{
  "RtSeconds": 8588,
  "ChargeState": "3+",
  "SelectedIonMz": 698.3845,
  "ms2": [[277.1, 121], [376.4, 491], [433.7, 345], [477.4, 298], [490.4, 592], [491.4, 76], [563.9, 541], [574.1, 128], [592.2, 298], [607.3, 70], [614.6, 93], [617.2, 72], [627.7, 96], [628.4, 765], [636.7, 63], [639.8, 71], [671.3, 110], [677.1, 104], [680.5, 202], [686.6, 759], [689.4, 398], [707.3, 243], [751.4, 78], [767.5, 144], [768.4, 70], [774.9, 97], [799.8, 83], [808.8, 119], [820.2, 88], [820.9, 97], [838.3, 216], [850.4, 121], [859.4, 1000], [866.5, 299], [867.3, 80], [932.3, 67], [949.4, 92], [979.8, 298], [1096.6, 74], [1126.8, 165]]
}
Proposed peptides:
1) [+229.1629]-LGPAAQVLFEMDDTK[+229.1629] (prob. 99%)
Formula: C88[13C]8H155N19[15N]2O28S; Precursor error: +1.7 ppm; Share of listed intensity explained: 71%; Bond coverage: 9 of 14; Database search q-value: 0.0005; Measured neutral mass: 2092.132 Da; Termini: one end was not made by the enzyme
Labelled peaks: {"y1": 376.4, "b7²⁺": 433.7, "y2": 477.4, "b8²⁺": 490.4, "b9²⁺": 563.9, "y3": 592.2, "y8²⁺": 614.6, "b10²⁺": 628.4, "y4": 707.3, "b12²⁺": 751.4, "b6": 767.5, "b6 iso1": 768.4, "b13-H2O²⁺": 799.8, "b13²⁺": 808.8, "y5": 838.3, "b14-H2O²⁺": 850.4, "b14²⁺": 859.4, "b7": 866.5, "b7 iso1": 867.3, "y6-H2O": 949.4, "b8": 979.8, "y7-H2O": 1096.6, "b9": 1126.8}

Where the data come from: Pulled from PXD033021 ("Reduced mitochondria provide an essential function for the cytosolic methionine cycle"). Sample from Paratrimastix pyriformis. Experimental condition: material: cells; tmt channels: differential centrifugation subcellular fractions (LOPIT). Proteins were subjected to digestion with trypsin. MS2 spectra: CID, acquired on Orbitrap Fusion. Fragment tolerance: 0.5 m/z.